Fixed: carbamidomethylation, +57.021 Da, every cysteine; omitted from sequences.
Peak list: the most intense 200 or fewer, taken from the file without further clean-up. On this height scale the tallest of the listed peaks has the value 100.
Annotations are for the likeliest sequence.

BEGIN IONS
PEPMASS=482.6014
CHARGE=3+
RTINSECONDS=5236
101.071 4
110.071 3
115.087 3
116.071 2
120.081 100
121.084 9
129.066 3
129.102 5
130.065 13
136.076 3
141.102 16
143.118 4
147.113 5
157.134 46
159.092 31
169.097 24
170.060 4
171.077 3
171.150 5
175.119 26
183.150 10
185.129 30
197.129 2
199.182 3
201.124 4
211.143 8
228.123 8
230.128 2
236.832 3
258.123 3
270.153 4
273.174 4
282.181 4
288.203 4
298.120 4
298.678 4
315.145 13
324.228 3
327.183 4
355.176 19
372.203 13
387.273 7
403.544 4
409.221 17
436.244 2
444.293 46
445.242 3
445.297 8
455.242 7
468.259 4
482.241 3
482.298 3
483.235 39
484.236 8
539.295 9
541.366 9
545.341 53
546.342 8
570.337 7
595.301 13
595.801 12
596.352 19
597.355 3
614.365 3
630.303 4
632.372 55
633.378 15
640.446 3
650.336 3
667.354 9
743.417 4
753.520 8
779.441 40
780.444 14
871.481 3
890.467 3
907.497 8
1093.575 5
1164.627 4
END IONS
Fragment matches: 120.081: imm F, 632.372: y6, 545.341: y5, 444.293: y4, 157.134: a2, 779.441: y7, 483.235: PAWQ internal, 159.092: imm W, 185.129: b2, 175.119: y1, 169.097: AP internal, 355.176: PAW internal, 141.102: AP-CO internal, 633.378: y6 isotope, 780.444: y7 isotope, 315.145: WQ internal, 667.354: b6, 539.295: b5, 121.084: imm F isotope, 445.297: y4 isotope, 907.497: y8, 546.342: y5 isotope, 484.236: PAWQ internal isotope, 387.273: y3, 1093.575: y9, 282.181: b3, 288.203: y2, 1164.627: y10, 630.303: PAWQF internal, 273.174: y5²⁺, 101.071: imm Q, 890.467: y8-NH3, 614.365: y6-H2O, 258.123: AW internal, 650.336: b6-NH3, 230.128: AW-CO internal
Peptide call: LAPAWQFSTGVLR 0.99
Modified residues: none
Molecular formula: C68H104N18O17
Calculated monoisotopic mass: 1444.7827 Da
Precursor error: -0.2 ppm
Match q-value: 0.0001
Measured neutral mass: 1444.782 Da
Order taken from the database: L1-A2

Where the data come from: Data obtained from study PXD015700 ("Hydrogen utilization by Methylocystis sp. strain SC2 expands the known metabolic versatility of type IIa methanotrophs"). The sample derives from Methylocystis hydrogenophila. Sample details: strain: SC2; material: cells. Proteins were proteolysed with trypsin. Spectra from Q Exactive.